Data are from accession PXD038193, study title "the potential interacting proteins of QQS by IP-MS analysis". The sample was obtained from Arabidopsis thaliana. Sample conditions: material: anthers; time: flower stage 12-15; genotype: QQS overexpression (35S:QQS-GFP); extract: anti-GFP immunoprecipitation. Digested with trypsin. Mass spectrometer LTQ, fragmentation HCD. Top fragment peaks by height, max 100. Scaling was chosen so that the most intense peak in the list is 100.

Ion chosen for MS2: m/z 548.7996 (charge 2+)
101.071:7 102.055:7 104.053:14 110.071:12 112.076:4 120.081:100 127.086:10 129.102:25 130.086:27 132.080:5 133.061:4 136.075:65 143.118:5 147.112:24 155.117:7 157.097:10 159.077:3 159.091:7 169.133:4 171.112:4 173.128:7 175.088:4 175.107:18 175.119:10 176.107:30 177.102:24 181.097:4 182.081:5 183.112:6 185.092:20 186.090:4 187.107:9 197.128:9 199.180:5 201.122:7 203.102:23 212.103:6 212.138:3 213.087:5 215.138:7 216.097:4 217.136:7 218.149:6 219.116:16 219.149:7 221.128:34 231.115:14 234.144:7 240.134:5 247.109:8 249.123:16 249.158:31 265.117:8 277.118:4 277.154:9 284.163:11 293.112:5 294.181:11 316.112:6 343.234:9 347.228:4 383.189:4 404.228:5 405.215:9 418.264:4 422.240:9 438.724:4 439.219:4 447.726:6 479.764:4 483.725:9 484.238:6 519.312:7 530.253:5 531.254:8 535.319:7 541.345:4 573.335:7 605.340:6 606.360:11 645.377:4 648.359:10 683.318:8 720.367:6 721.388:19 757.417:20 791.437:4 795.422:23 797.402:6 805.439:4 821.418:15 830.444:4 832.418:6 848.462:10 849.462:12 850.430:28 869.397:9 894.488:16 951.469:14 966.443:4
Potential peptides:
* TTVFETALSK, 0.99
Modified residues: none | Chemical formula: C49H81N11O17 | Error: +3.1 ppm | Share of listed intensity explained: 29% | Backbone bonds with an ion: 8 of 9 | Measured neutral mass: 1095.585 Da | Termini: one end was not made by the enzyme
Labelled peaks: [(102.06, "Imm-E"), (120.08, "Imm-F"), (129.10, "y1-H2O+"), (130.09, "y1-NH3+"), (147.11, "y1+"), (175.11, "a2+"), (185.09, "b2-H2O+"), (203.10, "b2+"), (234.14, "y2+"), (284.16, "b3-H2O+"), (347.23, "y3+"), (418.26, "y4+"), (519.31, "y5+"), (648.36, "y6+"), (795.42, "y7+"), (894.49, "y8+")]